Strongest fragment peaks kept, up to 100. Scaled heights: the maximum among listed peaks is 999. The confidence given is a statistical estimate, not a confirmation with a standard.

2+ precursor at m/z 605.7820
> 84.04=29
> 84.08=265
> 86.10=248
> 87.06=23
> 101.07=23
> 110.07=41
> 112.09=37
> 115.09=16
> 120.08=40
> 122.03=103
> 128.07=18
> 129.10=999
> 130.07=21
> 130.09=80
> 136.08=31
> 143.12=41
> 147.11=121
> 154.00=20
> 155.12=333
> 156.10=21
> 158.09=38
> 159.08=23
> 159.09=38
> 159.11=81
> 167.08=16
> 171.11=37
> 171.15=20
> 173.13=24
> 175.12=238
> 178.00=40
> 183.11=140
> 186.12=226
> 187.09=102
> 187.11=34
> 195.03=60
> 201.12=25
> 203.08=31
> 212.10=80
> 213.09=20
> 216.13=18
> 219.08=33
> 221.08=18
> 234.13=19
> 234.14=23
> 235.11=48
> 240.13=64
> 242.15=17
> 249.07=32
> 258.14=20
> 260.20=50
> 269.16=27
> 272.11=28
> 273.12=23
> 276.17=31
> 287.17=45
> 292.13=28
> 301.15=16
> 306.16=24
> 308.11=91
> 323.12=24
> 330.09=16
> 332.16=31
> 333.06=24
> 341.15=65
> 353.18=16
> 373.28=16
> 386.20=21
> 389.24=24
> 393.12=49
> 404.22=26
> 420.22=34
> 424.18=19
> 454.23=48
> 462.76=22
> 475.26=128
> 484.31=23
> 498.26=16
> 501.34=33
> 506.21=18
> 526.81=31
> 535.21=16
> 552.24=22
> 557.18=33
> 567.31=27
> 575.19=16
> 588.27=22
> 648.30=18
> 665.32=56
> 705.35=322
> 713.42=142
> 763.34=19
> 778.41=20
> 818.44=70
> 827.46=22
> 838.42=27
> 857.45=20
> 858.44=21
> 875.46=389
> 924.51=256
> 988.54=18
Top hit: C(cys)LGLTEAQTR
Match confidence: probable, 90%
Other possibilities: none close
Elemental formula: C47H83N15O18S2 | Theoretical neutral mass: 1209.5482 Da | Organism: Mus musculus | Neutral mass: 1209.549 Da
Ion assignments: y1 +R at 175.12, y2 +T at 276.17, y3 +Q at 404.22, y4 +A at 475.26, y6 +TE at 705.35, y6^2 at 353.18, y7 +L at 818.44, y8 +G at 875.46, y9 +L at 988.54, b3 +C(cys)LG at 393.12, b4 +L at 506.21, y1-NH3 at 158.09, y8-H2O at 857.45, a1 at 195.03, a2 at 308.11, int AQT at 301.15, imm. E-H2O at 84.04, imm. L/I at 86.10, imm. Q at 101.07, imm. R-NH3 at 112.09

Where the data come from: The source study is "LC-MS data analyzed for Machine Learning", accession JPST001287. The sample comes from Mus musculus. Conditions of this sample: strain: C57BL/6; material: liver; health: healthy adult male; extract: tryptic and Lys-C peptides. Protease: trypsin. MS used: Q Exactive.